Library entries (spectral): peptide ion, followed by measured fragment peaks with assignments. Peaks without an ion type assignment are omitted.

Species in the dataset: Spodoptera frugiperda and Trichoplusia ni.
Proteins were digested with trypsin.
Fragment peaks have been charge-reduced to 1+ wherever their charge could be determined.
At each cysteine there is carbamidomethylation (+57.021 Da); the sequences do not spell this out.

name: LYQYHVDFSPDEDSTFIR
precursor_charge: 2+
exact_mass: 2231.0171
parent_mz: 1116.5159
• 110.072/54 (imm. H)
• 120.081/10 (imm. F)
• 136.076/23 (imm. Y)
• 175.119/38 (y1)
• 209.140/22 (internal HV-CO)
• 237.135/22 (internal HV)
• 249.160/26 (a2)
• 264.134/8 (internal YQ-CO)
• 273.135/10 (internal YH-CO)
• 277.155/22 (b2)
• 288.204/11 (y2)
• 292.129/28 (internal YQ)
• 301.130/32 (internal YH)
• 352.161/13 (internal HVD)
• 400.198/12 (internal YHV)
• 405.214/46 (b3)
• 429.188/14 (internal QYH)
• 515.224/8 (internal YHVD)
• 568.276/9 (b4)
• 623.352/69 (y5)
• 677.341/37 (a5)
• 705.336/33 (b5)
• 738.378/16 (y6)
• 776.413/9 (a6)
• 804.407/19 (b6)
• 867.422/38 (y7)
• 919.435/13 (b7)
• 982.444/9 (y8)
• 1066.497/8 (b8)
• 1079.500/59 (y9)
• 1166.533/46 (y10)
• 1313.599/69 (y11)
• 1428.627/100 (y12)
• 1527.696/65 (y13)
• 1664.762/27 (y14)
• 1827.826/12 (y15)
Match confidence: 99%